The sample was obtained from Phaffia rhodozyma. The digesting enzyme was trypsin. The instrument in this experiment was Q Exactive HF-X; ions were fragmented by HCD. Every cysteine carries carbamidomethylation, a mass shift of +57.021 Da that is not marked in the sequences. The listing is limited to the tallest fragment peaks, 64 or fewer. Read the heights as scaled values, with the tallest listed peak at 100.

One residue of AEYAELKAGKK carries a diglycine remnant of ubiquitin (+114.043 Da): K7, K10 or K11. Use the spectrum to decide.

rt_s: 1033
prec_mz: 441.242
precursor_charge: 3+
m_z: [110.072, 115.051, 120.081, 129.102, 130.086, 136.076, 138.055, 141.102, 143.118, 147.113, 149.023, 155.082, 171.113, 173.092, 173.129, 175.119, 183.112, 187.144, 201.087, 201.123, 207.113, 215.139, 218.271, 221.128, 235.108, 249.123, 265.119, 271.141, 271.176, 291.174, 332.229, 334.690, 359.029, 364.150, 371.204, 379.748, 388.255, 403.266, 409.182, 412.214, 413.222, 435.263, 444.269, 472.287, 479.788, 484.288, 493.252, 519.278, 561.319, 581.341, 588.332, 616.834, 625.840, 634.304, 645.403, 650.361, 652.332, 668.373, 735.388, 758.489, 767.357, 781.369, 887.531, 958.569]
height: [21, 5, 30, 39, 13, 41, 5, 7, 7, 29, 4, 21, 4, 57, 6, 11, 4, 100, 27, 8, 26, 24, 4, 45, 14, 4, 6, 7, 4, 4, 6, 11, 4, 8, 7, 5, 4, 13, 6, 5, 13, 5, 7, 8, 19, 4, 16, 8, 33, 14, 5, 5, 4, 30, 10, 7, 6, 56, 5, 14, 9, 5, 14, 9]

ion(s): y3 at 332.229 and y4 at 403.266 | fits: K7 | does not fit: K10. Ion(s) y1 at 147.113, y3 at 332.229 and y4 at 403.266: match for K7, no match for K11. Modified at K7: AEYAELK[+114.0429]AGKK.

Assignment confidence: secure
Fragment matches:
- y1-H2O, 129.102
- y1-NH3, 130.086
- Imm-Y, 136.076
- y1, 147.113
- a2, 173.092
- b2, 201.087
- y3, 332.229
- b3, 364.150
- y6++, 379.748
- y4, 403.266
- y7-H2O++, 435.263
- y7++, 444.269
- y8++, 479.788
- y9++, 561.319
- y10-H2O++, 616.834
- y10++, 625.840
- y5, 645.403
- y6, 758.489
- y7, 887.531
- y8, 958.569
Likely co-fragmented peptide: TISPLSHK, 2+, precursor 441.76. Ions: b2 215.139, y3 371.204, y4 484.288, y5 581.341, y6 668.373